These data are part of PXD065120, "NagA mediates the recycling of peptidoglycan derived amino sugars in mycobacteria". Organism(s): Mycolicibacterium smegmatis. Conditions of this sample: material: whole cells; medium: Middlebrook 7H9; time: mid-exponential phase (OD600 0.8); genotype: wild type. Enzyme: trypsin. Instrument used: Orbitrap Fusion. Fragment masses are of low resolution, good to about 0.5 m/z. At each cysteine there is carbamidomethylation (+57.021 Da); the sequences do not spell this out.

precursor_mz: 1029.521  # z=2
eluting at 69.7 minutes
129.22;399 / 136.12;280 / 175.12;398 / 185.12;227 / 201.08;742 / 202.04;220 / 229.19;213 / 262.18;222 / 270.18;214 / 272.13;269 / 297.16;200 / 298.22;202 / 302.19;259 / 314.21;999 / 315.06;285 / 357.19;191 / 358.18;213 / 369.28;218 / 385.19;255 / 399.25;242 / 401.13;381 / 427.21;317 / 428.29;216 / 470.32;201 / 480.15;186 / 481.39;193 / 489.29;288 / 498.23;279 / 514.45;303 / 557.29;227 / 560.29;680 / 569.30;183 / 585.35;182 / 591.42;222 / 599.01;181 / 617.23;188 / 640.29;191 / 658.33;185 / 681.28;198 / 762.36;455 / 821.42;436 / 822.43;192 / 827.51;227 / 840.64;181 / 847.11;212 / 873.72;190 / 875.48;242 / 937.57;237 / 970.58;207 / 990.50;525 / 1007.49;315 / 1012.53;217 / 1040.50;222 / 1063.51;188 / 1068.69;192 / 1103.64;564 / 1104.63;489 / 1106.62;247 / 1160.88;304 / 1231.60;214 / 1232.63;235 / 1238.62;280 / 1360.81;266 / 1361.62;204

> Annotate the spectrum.
y1: 175.12
y5: 560.29
y7: 762.36
y8: 875.48
y9: 990.50
y10: 1103.64
y11: 1231.60
y12: 1360.81
b2: 201.08
b3: 314.21
b4: 427.21
b5: 498.23
b8: 827.51
b10: 1068.69
y2-NH3: 229.19
y6-NH3: 658.33
b9-H2O: 937.57
a4: 399.25
a5: 470.32
y10 iso1: 1104.63
y12 iso1: 1361.62

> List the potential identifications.
* EALLAEAEKIDLSDNEAAR (near certain, 99%)

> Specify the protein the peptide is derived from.
Uncharacterized protein MSMEG_2731/MSMEI_2664 (MSMEG_2731, A0QVX6), residues 334 to 352.

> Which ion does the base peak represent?
That's b3 at m/z 314.21, in other words the first 3 residues (EAL), charge 1+.